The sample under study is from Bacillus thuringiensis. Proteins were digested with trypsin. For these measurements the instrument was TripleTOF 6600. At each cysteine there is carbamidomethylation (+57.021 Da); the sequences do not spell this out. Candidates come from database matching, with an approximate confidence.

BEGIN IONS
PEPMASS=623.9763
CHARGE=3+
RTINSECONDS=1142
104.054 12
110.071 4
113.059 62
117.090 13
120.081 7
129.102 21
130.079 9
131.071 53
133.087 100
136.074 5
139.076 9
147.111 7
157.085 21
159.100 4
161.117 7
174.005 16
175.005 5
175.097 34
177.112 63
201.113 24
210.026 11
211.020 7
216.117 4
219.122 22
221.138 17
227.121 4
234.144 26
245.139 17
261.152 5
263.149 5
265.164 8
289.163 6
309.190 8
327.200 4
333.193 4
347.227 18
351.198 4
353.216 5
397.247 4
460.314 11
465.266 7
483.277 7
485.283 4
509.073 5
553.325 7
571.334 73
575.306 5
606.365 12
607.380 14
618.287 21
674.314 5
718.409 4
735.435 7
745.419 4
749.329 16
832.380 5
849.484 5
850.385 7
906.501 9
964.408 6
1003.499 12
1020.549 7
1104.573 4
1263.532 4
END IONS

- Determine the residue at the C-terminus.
  The residue is lysine (K).

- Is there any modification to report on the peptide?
  No modification to report.

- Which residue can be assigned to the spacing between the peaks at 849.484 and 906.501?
  Here the gap is 57.017, a match for glycine (G) with its residue mass of 57.021.

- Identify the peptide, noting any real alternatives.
  1. KYGPGDMTNGNQFIISK | 0.99

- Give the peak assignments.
  m/z 147.111: y1
m/z 234.144: y2
m/z 347.227: y3
m/z 460.314: y4
m/z 607.380: y5
m/z 735.435: y6
m/z 849.484: y7
m/z 906.501: y8
m/z 1020.549: y9
m/z 175.097: b3++
m/z 618.287: b6
m/z 749.329: b7
m/z 850.385: b8
m/z 964.408: b9
m/z 1263.532: b12
m/z 129.102: y1-H2O
m/z 718.409: y6-NH3
m/z 1104.573: y10-NH3
m/z 832.380: b8-H2O
m/z 104.054: imm. M
m/z 120.081: imm. F
m/z 136.074: imm. Y

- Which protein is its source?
  Pesticidal crystal protein Cry6Aa (cry6Aa, Q45757), residues 25 to 41 (shared; other genes: 1).